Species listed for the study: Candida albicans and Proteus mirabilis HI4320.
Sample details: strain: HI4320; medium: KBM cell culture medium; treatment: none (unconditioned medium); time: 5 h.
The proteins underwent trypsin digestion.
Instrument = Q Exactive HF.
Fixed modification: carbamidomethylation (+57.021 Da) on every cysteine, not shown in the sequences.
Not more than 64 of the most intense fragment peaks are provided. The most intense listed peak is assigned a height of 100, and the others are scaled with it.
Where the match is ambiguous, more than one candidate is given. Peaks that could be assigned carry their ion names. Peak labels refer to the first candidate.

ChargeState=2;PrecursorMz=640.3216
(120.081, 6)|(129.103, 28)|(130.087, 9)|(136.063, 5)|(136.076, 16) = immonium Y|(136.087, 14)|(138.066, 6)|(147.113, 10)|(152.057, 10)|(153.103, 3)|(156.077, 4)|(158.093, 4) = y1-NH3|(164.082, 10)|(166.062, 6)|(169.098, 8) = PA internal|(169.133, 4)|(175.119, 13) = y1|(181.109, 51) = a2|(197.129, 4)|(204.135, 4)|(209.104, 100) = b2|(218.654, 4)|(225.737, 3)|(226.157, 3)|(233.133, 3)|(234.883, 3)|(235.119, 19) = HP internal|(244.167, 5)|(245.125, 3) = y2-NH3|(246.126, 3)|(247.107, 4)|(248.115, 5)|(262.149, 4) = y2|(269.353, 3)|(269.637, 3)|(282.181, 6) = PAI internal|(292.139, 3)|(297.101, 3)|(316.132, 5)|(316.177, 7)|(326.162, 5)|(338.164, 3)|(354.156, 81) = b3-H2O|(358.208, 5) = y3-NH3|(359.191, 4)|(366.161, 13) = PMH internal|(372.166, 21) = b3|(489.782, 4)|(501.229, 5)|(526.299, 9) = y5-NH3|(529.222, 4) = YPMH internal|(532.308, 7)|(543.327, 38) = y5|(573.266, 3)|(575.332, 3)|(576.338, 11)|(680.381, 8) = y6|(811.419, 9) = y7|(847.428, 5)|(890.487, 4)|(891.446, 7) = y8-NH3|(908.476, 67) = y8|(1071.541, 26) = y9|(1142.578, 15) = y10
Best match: HAYPMHPAISR
Certainty: 0.99
Close rivals: nothing close
Mods: none | Molecular formula: C57H86N18O14S | Explained intensity: 70% | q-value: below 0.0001 | Protein's organism: Proteus mirabilis | Measured neutral mass: 1278.629 Da